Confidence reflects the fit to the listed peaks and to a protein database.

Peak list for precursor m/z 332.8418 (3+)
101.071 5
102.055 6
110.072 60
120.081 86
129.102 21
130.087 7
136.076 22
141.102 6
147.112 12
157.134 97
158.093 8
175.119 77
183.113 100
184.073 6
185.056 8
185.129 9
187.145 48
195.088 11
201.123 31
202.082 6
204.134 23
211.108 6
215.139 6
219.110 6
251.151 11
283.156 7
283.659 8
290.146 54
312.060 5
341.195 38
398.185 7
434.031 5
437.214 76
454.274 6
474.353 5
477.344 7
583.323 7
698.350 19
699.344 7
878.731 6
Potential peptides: {"ALNDEIHGK": 0.99}
PTMs: none; Molecular formula: C42H69N13O15; Calculated mass: 995.5036 Da; Error: -0.0 ppm; Matched intensity: 42%; Source protein: Annexin (Os02g0753800, Q0DXH5); Location: 64-72; Species: Oryza sativa; Measured neutral mass: 995.504 Da; Order not shown by the fragments: A1-L2
Fragment matches:
157.13 a2
437.21 int. EIHG
110.07 imm. H
341.20 y3
204.13 y2
129.10 y1-H2O
698.35 y6
147.11 y1
185.13 b2
130.09 y1-NH3
283.16 y5-H2O^2
398.19 y7-NH3^2
583.32 y5
102.06 imm. E
454.27 y4

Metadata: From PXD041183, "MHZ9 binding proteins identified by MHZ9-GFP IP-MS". The sample was obtained from Oryza sativa. Enzymatic digestion was performed using trypsin. These spectra were measured on Q Exactive.